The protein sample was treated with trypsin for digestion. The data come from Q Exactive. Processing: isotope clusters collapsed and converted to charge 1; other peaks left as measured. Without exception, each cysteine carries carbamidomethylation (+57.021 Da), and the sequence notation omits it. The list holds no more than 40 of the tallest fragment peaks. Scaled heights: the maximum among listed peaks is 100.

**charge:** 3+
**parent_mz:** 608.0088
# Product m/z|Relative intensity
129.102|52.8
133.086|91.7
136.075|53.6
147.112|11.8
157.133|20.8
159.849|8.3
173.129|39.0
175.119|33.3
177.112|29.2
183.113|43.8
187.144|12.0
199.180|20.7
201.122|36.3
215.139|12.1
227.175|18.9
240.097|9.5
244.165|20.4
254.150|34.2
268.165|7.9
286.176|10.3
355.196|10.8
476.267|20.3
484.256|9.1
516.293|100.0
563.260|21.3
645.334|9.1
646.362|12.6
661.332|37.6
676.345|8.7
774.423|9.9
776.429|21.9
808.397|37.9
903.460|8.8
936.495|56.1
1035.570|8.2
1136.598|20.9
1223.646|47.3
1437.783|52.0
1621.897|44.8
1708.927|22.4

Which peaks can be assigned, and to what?
y1 at 175.119, y4 at 516.293, y5 at 645.334, y6 at 808.397, y7 at 936.495, y8 at 1035.570, y9 at 1136.598, y10 at 1223.646, y12 at 1437.783, y14 at 1621.897, y15 at 1708.927, b2 at 201.122, b2-H2O at 183.113, b3-H2O at 254.150, a2 at 173.129, a3 at 244.165, int(LT-CO) at 187.144, int(LT) at 215.139, int(ALT-H2O) at 268.165, int(ALT) at 286.176, imm(Y) at 136.075

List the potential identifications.
LSALTLSTVKYEPPFR (99%)

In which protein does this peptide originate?
Neurexin-2 (NRXN2, Q9P2S2), residues 161 to 176.

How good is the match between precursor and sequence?
Referenced to the computed m/z of 608.0085, the error is +0.5 ppm.

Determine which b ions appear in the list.
b2.

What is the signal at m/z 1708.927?
The m/z 1708.927 peak is y15, meaning the last 15 residues (SALTLSTVKYEPPFR), charge 1+.